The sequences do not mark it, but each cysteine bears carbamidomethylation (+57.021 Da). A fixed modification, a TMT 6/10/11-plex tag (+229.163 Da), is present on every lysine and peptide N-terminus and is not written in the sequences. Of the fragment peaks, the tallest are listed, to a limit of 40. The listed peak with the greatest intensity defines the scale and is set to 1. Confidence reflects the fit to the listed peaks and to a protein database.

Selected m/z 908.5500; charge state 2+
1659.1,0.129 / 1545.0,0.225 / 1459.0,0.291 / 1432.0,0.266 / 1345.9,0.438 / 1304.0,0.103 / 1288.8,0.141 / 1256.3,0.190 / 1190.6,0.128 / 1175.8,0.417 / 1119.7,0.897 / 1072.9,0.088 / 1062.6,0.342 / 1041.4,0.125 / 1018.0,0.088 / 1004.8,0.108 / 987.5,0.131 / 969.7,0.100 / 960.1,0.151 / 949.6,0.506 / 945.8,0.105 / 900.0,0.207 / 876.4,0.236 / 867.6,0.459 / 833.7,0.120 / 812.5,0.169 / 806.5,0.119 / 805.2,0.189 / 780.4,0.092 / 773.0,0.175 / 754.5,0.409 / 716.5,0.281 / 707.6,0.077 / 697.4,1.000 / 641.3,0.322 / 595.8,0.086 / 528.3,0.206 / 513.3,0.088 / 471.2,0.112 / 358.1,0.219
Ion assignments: y4 513.3, y6 +AI 697.4, y7 +D 812.5, y8 +H 949.6, y9 +L 1062.6, y10 +L 1175.8, y11 +L 1288.8, y12 +G 1345.9, y13 +L 1459.0, b2 +QL 471.2, b3 +G 528.3, b4 +L 641.3, b5 +L 754.5, b6 +L 867.6, b7 +H 1004.8, b8 +D 1119.7, b9(2+) +A 595.8, b10 +I 1304.0, b11 +Q 1432.0, b11(2+) 716.5, b12 +I 1545.0, b12(2+) 773.0, b11-H2O(2+) 707.6
Potential peptides: {"QLGLLLHDAIQIPR": "99%"}
PTMs: only the fixed ones
Theoretical neutral mass: 1815.0933 Da
Precursor mass error: -4.3 ppm
Explained intensity: 75%
Species: Homo sapiens
Observed mass: 1815.085 Da
Order taken from the database: P13-R14

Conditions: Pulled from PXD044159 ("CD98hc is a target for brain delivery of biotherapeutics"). Derived from Homo sapiens. The protein sample was treated with trypsin for digestion. Instrument: Orbitrap Fusion (fragmentation by CID). Fragments were measured at unit resolution, so match them within 0.5 m/z.